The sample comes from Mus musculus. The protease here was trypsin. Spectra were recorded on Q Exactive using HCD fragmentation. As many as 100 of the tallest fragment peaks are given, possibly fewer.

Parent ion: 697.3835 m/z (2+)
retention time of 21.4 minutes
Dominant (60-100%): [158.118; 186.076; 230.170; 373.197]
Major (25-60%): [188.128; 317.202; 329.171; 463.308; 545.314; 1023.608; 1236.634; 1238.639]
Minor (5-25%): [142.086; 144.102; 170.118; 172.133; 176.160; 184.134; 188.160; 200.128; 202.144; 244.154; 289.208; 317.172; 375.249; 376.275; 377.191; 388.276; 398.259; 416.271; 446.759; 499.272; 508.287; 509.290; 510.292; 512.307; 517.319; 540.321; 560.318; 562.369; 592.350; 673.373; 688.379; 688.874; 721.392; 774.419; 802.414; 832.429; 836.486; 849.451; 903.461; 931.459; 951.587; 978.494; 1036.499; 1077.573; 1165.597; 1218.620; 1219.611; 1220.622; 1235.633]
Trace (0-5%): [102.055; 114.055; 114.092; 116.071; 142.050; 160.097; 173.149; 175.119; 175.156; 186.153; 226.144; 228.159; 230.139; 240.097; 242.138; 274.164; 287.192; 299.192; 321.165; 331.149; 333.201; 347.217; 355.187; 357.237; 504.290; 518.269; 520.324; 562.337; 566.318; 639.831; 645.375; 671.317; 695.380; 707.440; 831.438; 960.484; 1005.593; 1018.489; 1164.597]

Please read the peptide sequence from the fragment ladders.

The precursor at m/z 697.3835 with charge 2+ has a neutral mass of 1392.752 Da.

y series, C-terminal residue first, counted from water plus a proton (19.018):
y1 376.275: +357.257 = K(+229.16)
y2 463.308: +87.033 = S
y3 592.350: +129.042 = E
y4 721.392: +129.042 = E
y5 849.451: +128.059 = Q
y6 978.494: +129.043 = E
y7 1077.573: +99.079 = V
From the final y ion to the full peptide (MH+): 316.19 = S with the terminal +229.16

b fragments, read from the N-terminus, starting with one proton (1.007):
b1 317.202: +316.195 = S with the terminal +229.16
b2 416.271: +99.069 = V
b3 545.314: +129.043 = E
b4 673.373: +128.059 = Q
b5 802.414: +129.041 = E
b6 931.459: +129.045 = E
b7 1018.489: +87.030 = S
Last b ion to whole peptide (MH+, less water): 357.26 = K(+229.16)

(tmt)-SVEQEESK(tmt) is the matched peptide, and its calculated mass is 1392.750 Da.

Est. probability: 99%
Annotation: 102.055 imm. E, 230.170 tag ion, 289.208 a1, 317.202 b1, 376.275 y1, 388.276 a2, 398.259 b2-H2O, 416.271 b2, 463.308 y2, 517.319 a3, 545.314 b3, 592.350 y3, 645.375 a4, 673.373 b4, 688.379 precursor-H2O++, 688.874 precursor-NH3++, 721.392 y4, 774.419 a5, 802.414 b5, 831.438 y5-H2O, 832.429 y5-NH3, 849.451 y5, 903.461 a6, 931.459 b6, 960.484 y6-H2O, 978.494 y6, 1018.489 b7, 1077.573 y7